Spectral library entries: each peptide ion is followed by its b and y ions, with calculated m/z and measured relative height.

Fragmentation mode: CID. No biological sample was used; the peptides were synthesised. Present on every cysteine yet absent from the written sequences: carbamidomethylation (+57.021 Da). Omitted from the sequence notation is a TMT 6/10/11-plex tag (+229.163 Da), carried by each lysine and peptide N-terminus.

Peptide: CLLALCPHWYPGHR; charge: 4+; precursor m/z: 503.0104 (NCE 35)
175.119(1) <y1>
233.630(2) <y4 2+>
318.156(1) <y7 3+>
390.201(27) <b1>
403.851(2) <y9 3+>
408.201(1) <y6 2+>
441.545(6) <y10 3+>
465.224(12) <y11 3+>
466.252(9) <y4>
476.730(5) <y7 2+>
525.257(26) <y8 2+>
597.820(2) <b8 2+>
605.272(21) <y9 2+>
612.308(1) <b13 3+>
616.369(13) <b3>
629.315(2) <y5>
661.814(50) <y10 2+>
687.406(12) <b4>
690.860(2) <b9 2+>
697.333(100) <y11 2+>
753.875(6) <y12 2+>
772.391(3) <b10 2+>
800.490(2) <b5>
815.395(1) <y6>
849.428(1) <b12 2+>

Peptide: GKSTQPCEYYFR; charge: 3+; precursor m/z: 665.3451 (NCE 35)
287.192(1) <b1>
322.187(5) <y2>
366.244(7) <b3 2+>
416.768(21) <b4 2+>
480.798(100) <b5 2+>
485.251(7) <y3>
517.724(15) <y7 2+>
529.324(4) <b6 2+>
609.339(18) <b7 2+>
644.450(33) <b2>
648.314(32) <y4>
673.861(29) <b8 2+>
731.482(1) <b3>
755.392(48) <b9 2+>
777.357(10) <y5>
832.529(7) <b4>
836.924(42) <b10 2+>
910.458(27) <b11 2+>
937.387(4) <y6>
960.588(18) <b5>
1034.440(52) <y7>
1162.499(7) <y8>
1263.546(3) <y9>

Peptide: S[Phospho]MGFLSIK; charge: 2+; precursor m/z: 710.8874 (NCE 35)
345.242(4) <y4 2+>
376.276(100) <y1>
397.169(29) <b1>
418.776(1) <y5 2+>
447.287(5) <y6 2+>
489.360(46) <y2>
512.807(4) <y7 2+>
528.209(5) <b2>
576.392(100) <y3>
585.231(91) <b3>
689.476(81) <y4>
732.299(34) <b4>
836.544(32) <y5>
845.383(57) <b5>
893.566(54) <y6>
932.415(7) <b6>
1024.606(69) <y7>
1045.499(8) <b7>

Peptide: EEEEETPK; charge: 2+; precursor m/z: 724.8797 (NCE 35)
359.213(23) <b1>
376.276(29) <y1>
473.328(91) <y2>
488.255(29) <b2>
545.777(1) <y7 2+>
574.376(32) <y3>
617.298(43) <b3>
703.419(100) <y4>
746.341(34) <b4>
832.461(25) <y5>
875.383(63) <b5>
961.504(23) <y6>
976.431(60) <b6>
1073.484(6) <b7>
1090.547(18) <y7>

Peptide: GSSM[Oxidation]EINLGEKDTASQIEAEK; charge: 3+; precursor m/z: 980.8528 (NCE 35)
376.276(31) <y1>
576.355(15) <y3>
660.846(15) <y10 2+>
705.398(8) <y4>
810.937(8) <b11 2+>
818.482(15) <y5>
839.475(23) <y11 2+>
868.451(31) <b12 2+>
903.996(8) <y12 2+>
918.974(15) <b13 2+>
932.507(23) <y13 2+>
946.541(15) <y6>
954.493(100) <b14 2+>
989.049(8) <y14 2+>
1033.573(15) <y7>
1046.070(15) <y15 2+>
1118.580(15) <b17 2+>
1183.102(8) <b18 2+>
1205.657(31) <y9>
1218.620(15) <b19 2+>
1284.167(15) <y19 2+>

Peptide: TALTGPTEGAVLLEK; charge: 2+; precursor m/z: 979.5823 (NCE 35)
331.218(15) <b1>
376.276(34) <y1>
402.255(41) <b2>
505.318(22) <y2>
515.339(63) <b3>
616.387(60) <b4>
618.402(46) <y3>
671.893(3) <y11 2+>
673.408(39) <b5>
731.486(52) <y4>
830.555(20) <y5>
871.509(7) <b7>
901.592(18) <y6>
958.613(68) <y7>
1000.551(34) <b8>
1057.573(12) <b9>
1087.656(9) <y8>
1128.610(27) <b10>
1188.704(8) <y9>
1227.678(35) <b11>
1285.756(58) <y10>
1340.762(26) <b12>
1342.778(100) <y11>
1443.826(57) <y12>
1453.846(16) <b13>
1556.910(16) <y13>
1582.889(25) <b14>
1627.947(9) <y14>

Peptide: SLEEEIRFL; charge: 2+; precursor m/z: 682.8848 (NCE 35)
279.170(3) <y2>
317.202(6) <b1>
430.286(7) <b2>
435.271(7) <y3>
543.803(64) <b7 2+>
548.355(89) <y4>
559.329(26) <b3>
617.337(17) <b8 2+>
677.398(6) <y5>
688.371(16) <b4>
806.441(15) <y6>
817.414(100) <b5>
930.498(13) <b6>
935.483(8) <y7>
1048.567(8) <y8>

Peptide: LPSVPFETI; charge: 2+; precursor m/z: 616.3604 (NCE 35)
233.150(7) <y2>
343.254(6) <b1>
362.192(2) <y3>
509.261(2) <y4>
527.339(4) <b3>
606.313(71) <y5>
626.407(100) <b4>
705.382(2) <y6>
870.529(6) <b6>
889.467(5) <y8>
999.571(20) <b7>
1100.619(1) <b8>

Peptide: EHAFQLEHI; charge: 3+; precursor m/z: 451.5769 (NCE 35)
132.102(2) <y1>
248.639(53) <b2 2+>
269.161(22) <y2>
284.158(71) <b3 2+>
320.177(5) <y5 2+>
357.692(33) <b4 2+>
359.213(20) <b1>
393.711(25) <y6 2+>
398.203(56) <y3>
421.722(60) <b5 2+>
429.229(18) <y7 2+>
478.264(31) <b6 2+>
496.272(100) <b2>
497.759(24) <y8 2+>
511.287(45) <y4>
542.785(91) <b7 2+>
567.309(58) <b3>
611.314(96) <b8 2+>
639.346(47) <y5>
714.377(13) <b4>
786.414(35) <y6>
842.436(4) <b5>
857.452(7) <y7>
955.520(2) <b6>
1084.562(7) <b7>